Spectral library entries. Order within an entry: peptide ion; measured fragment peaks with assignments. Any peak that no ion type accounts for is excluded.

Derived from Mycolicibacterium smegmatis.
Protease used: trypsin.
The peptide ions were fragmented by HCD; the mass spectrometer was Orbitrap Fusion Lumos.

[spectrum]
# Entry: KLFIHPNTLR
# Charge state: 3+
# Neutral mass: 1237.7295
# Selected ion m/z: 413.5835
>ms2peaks
120.080 / 8.1% [imm(F)]
158.092 / 2.8% [y1-NH3]
175.118 / 11.2% [y1]
212.102 / 5.2% [PN internal]
223.155 / 5.0% [IH-CO internal]
233.164 / 18.1% [LF-CO internal]
251.149 / 8.3% [IH internal]
261.159 / 14.9% [LF internal]
292.162 / 9.1% [y5-NH3++]
300.676 / 35.0% [y5++]
369.205 / 32.9% [y6++]
389.250 / 10.9% [b3]
398.217 / 14.2% [FIH internal]
407.907 / 5.7% [p-NH3+++]
486.265 / 8.4% [y4-NH3]
499.281 / 13.9% [y8++]
503.292 / 32.7% [y4]
511.302 / 4.4% [LFIH internal]
555.823 / 18.1% [y9++]
583.319 / 6.6% [y5-NH3]
600.344 / 100.0% [y5]
611.400 / 3.6% [a5]
639.395 / 5.2% [b5]
737.403 / 18.3% [y6]
850.485 / 7.2% [b7]
Confidence: very high